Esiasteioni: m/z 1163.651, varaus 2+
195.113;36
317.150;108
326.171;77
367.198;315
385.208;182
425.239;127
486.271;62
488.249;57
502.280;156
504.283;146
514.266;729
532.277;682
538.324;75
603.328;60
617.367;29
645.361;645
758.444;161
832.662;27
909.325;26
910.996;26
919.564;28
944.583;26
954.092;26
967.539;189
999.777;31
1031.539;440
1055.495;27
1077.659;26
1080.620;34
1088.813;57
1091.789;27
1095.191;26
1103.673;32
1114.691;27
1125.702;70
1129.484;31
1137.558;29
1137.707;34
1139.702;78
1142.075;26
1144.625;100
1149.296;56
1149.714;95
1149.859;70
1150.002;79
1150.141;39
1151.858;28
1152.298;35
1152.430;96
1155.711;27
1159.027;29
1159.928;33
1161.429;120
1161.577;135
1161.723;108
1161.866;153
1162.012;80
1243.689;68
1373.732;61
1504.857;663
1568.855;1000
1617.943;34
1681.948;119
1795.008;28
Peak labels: 1568.855 y14, 514.266 b5-H2O, 532.277 b5, 1504.857 y14-CH4SO, 645.361 b6, 1031.539 y9, 367.198 b4-H2O, 967.539 y9-CH4SO, 385.208 b4, 758.444 b7, 502.280 y4, 504.283 a5, 425.239 int PVEV, 1681.948 y15, 1144.625 y10, 326.171 int PVE, 538.324 int PVEVI, 1243.689 y11, 603.328 y5, 1080.620 y10-CH4SO, 1617.943 y15-CH4SO, 617.367 a6, 1795.008 y16
Leading candidate: (+26)-LGSTFLLPVEVIPM(ox)ALTPVMR
Est. probability: 40%
Other candidates: another sequence or form 60%
Observed mass: 2325.287 Da

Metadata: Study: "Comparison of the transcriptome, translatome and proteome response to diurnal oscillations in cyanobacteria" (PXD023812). Source species: Synechocystis sp. PCC 6803 substr. GT-I. Digestion enzyme: trypsin. Measured on Q Exactive HF (HCD).